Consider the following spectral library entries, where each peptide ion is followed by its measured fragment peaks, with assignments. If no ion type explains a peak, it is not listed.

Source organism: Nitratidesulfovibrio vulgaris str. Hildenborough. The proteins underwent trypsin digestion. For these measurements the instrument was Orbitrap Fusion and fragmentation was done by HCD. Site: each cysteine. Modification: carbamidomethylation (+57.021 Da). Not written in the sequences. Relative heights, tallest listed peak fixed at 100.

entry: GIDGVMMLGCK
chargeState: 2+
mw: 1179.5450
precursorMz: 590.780
mz: [129.103, 143.118, 147.113, 171.114, 272.124, 307.145, 364.166, 477.252, 608.291, 739.333, 838.399, 895.423, 1010.451]
relInt: [29, 100, 6, 30, 6, 7, 44, 33, 28, 69, 9, 26, 68]
ion: ["y1-H2O", "a2", "y1", "b2", "internal DGV", "y2", "y3", "y4", "y5", "y6", "y7", "y8", "y9"]
P(correct): 99%

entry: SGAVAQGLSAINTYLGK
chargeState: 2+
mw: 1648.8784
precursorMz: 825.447
mz: [136.076, 143.119, 145.061, 171.113, 198.088, 200.104, 204.135, 216.099, 228.135, 257.126, 287.173, 297.157, 299.173, 315.168, 317.219, 358.210, 368.194, 370.210, 379.163, 386.205, 480.283, 496.254, 497.237, 514.266, 553.277, 571.287, 581.332, 623.845, 666.360, 684.372, 695.375, 808.459, 816.441, 879.498, 966.530, 1079.615, 1118.627, 1136.636, 1246.679, 1247.669, 1264.697, 1318.710, 1335.732]
relInt: [4, 7, 12, 7, 4, 7, 22, 90, 4, 5, 37, 5, 12, 35, 20, 14, 13, 4, 4, 30, 17, 6, 8, 6, 4, 5, 13, 5, 4, 7, 35, 22, 4, 23, 74, 24, 6, 100, 5, 26, 31, 6, 48]
ion: ["immonium Y", "internal AV-CO", "b2", "internal AV", "b3-H2O", "internal AQ", "y2", "b3", "internal IN", "internal AQG", "a4", "b4-H2O", "internal VAQ", "b4", "y3", "a5", "b5-H2O", "internal AVAQ", "internal NTY", "b5", "y4", "b6-H2O", "b6-NH3", "b6", "b7-H2O", "b7", "y5", "y12-H2O++", "b8-H2O", "b8", "y6", "y7", "precursor-H2O++", "y8", "y9", "y10", "y11-H2O", "y11", "y12-H2O", "y12-NH3", "y12", "y13-NH3", "y13"]
P(correct): 99%

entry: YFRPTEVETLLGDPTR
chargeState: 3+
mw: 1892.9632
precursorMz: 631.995
mz: [102.055, 120.081, 136.076, 175.120, 356.194, 373.221, 545.270, 553.274, 658.357, 794.387, 872.487, 893.454, 1022.500, 1105.528, 1123.546]
relInt: [6, 7, 18, 9, 6, 100, 61, 7, 63, 31, 8, 18, 20, 34, 18]
ion: ["immonium E", "immonium F", "immonium Y", "y1", "y3-NH3", "y3", "y5", "b9-H2O++", "y6", "b6", "y8", "b7", "b8", "b9-H2O", "b9"]
P(correct): 99%